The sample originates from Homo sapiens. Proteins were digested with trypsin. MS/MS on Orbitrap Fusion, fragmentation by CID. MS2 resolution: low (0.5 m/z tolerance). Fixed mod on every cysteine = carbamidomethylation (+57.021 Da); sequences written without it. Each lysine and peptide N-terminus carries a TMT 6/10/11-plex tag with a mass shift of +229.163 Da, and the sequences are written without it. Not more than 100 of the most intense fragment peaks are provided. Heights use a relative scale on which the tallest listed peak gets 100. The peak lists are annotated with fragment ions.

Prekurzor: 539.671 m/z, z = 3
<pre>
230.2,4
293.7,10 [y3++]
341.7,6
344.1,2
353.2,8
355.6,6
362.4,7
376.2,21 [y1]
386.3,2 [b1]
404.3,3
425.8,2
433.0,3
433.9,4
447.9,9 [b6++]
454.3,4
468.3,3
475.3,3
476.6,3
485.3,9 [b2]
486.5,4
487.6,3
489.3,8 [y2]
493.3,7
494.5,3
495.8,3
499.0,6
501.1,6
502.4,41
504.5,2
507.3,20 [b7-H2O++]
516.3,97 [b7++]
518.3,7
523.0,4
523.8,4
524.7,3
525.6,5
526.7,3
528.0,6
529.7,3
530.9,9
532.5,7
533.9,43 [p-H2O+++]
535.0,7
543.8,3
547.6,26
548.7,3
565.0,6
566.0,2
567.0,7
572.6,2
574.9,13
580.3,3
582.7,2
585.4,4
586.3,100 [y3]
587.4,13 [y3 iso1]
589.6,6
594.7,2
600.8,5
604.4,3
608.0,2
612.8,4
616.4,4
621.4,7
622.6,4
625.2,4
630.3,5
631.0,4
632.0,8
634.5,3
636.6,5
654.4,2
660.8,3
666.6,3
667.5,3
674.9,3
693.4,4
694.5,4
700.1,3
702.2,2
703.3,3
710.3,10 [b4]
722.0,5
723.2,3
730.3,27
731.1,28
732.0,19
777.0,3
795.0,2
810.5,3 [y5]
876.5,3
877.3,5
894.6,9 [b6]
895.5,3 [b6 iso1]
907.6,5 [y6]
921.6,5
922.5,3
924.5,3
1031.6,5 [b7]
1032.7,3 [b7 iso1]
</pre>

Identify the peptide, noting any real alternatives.
RVPQPSHPLK, firm

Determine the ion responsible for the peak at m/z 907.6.
m/z 907.6 corresponds to y6, i.e. the last 6 residues (PSHPLK), charge 1+.

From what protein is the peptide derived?
Disheveled-associated activator of morphogenesis 2 (DAAM2, Q86T65), residues 597 to 606.